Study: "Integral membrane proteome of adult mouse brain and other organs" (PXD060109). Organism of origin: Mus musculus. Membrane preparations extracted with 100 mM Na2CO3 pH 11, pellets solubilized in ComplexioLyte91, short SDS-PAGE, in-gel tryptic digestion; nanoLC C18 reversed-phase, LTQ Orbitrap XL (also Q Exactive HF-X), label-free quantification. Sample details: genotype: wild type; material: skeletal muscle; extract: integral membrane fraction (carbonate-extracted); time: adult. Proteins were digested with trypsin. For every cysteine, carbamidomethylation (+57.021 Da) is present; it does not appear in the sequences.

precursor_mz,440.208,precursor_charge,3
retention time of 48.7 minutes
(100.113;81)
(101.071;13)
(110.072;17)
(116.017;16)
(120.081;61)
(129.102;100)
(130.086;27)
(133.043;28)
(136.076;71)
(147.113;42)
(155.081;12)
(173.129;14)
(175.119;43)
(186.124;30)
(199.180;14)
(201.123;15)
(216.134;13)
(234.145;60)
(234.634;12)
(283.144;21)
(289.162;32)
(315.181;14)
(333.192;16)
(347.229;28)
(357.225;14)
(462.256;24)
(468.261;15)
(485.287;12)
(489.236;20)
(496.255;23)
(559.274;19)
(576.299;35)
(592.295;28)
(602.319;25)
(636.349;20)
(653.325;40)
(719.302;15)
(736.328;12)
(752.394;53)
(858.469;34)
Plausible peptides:
* GKFYSCNDLSK | 99%
Mods: only the fixed ones
Molecular formula: C57H87N15O19S
Monoisotopic mass: 1317.6023 Da
Explained intensity: 58%
Bonds covered: 9 of 10
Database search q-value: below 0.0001
Taxon: Mus musculus
Precursor neutral mass: 1317.602 Da
Residues whose order the peaks leave open: G1-K2
Fragment assignments: {"120.081": "imm. F", "129.102": "y1-18", "130.086": "y1-17", "133.043": "imm. C(cam)", "136.076": "imm. Y", "147.113": "y1", "173.129": "LS-28 internal", "186.124": "b2", "201.123": "LS internal", "216.134": "y2-18", "234.145": "y2", "283.144": "b5-18(2+)", "315.181": "b3-18", "333.192": "b3", "347.229": "y3", "462.256": "y4", "468.261": "a4", "496.255": "b4", "559.274": "y5-17", "576.299": "y5", "719.302": "y6-17", "736.328": "y6"}